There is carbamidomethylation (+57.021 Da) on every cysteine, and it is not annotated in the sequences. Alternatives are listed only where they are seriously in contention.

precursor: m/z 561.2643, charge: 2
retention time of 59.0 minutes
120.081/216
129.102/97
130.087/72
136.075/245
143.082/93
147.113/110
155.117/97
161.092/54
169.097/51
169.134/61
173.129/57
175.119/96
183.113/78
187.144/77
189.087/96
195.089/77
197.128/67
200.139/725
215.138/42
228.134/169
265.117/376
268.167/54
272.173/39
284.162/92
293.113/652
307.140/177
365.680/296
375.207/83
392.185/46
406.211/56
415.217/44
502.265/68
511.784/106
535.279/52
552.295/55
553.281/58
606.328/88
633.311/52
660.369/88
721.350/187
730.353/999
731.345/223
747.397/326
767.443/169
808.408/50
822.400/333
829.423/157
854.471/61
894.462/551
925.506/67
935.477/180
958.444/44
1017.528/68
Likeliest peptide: YEVPMETPR (0.99)
Elemental formula: C49H76N12O16S; Precursor error: -7.3 ppm; Intensity explained: 37%; Cleavages seen: 6 of 8; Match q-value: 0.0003; Precursor neutral mass: 1120.514 Da; Residues whose order the peaks leave open: Y1-E2, E6-T7
Fragment annotation:
ion	m/z
y1	175.119
y2	272.173
y4	502.265
y5	633.311
y6	730.353
y6^2+	365.680
y7	829.423
y7^2+	415.217
b2	293.113
b3	392.185
y7-H2O^2+	406.211
a2	265.117
immonium Y	136.075

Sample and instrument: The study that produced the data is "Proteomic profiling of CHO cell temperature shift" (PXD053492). The sample derives from Cricetulus griseus. Recorded for this sample: strain: CHO-K1 (monoclonal antibody producing); material: cells; medium: SFM-II; treatment: temperature shift to 31 °C. For digestion, trypsin was used. Instrument and fragmentation method: Orbitrap Eclipse, HCD.